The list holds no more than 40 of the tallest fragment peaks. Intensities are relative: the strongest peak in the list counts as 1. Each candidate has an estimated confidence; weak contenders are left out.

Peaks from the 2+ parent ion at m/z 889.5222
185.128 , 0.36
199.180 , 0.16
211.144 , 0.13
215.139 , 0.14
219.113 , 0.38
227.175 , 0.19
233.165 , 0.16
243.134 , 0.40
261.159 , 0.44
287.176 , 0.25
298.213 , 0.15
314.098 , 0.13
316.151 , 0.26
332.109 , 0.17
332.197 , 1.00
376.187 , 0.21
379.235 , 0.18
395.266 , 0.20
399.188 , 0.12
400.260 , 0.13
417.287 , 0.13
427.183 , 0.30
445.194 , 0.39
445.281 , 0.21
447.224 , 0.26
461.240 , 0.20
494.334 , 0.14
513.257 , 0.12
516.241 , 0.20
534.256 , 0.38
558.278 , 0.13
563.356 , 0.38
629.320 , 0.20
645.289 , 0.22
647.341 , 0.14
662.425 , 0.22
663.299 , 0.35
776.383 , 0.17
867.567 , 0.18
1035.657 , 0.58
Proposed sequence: ALTSEQLPAPILAVLNK
Probability correct: 0.90
Modifications: none
Mass error: -2.9 ppm
Cleavages seen: 4 of 16
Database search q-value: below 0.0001
Species: Chlorobaculum tepidum
Residues whose order the peaks leave open: A1-L2, T3-L7, P8-A9, P10-L15, N16-K17
Explained peaks:
b2	185.128
y2	261.159
y8	867.567
y10	1035.657

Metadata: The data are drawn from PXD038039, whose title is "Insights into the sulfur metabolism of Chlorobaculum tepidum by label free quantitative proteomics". The sample originates from Chlorobaculum tepidum TLS. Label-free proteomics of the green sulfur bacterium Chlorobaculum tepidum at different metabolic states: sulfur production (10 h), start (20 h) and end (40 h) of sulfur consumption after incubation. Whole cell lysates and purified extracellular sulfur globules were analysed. Experimental condition: material: whole cell lysate; time: 40 hours post incubation. The peptides result from digestion with trypsin. For these spectra the fragmentation method was HCD.